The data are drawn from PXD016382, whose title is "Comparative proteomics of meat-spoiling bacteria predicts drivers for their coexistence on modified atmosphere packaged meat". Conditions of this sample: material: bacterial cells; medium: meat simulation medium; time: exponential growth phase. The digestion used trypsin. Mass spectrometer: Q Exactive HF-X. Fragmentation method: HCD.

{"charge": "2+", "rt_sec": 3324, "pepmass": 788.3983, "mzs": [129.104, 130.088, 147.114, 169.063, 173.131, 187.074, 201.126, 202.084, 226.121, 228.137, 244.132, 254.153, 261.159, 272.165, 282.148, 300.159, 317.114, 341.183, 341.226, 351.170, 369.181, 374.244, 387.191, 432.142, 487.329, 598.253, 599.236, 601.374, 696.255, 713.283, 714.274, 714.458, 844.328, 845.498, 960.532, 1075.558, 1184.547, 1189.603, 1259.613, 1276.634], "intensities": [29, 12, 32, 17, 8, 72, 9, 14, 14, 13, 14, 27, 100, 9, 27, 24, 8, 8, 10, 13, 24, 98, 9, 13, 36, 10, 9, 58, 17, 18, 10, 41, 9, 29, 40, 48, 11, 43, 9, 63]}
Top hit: EGLSNDDMLNILNK, secure
Modified residues: none
Calculated monoisotopic mass: 1574.7610 Da
Bonds covered: 12 of 13
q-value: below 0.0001
Precursor neutral mass: 1574.782 Da
Residues whose order the peaks leave open: E1-G2
Marked peaks:
- y1-H2O+, 129.10
- y1-NH3+, 130.09
- y1+, 147.11
- b2-H2O+, 169.06
- int LS-CO, 173.13
- b2+, 187.07
- int LS, 201.13
- int SN, 202.08
- int LN, 228.14
- y2-NH3+, 244.13
- y2+, 261.16
- a3+, 272.17
- b3-H2O+, 282.15
- b3+, 300.16
- int SND, 317.11
- b4-H2O+, 369.18
- y3+, 374.24
- b4+, 387.19
- int SNDD, 432.14
- y4+, 487.33
- b6-H2O+, 598.25
- b6-NH3+, 599.24
- y5+, 601.37
- b7-H2O+, 713.28
- y6+, 714.46
- b8-H2O+, 844.33
- y7+, 845.50
- y8+, 960.53
- y9+, 1075.56
- b11-H2O+, 1184.55
- y10+, 1189.60
- y11-NH3+, 1259.61
- y11+, 1276.63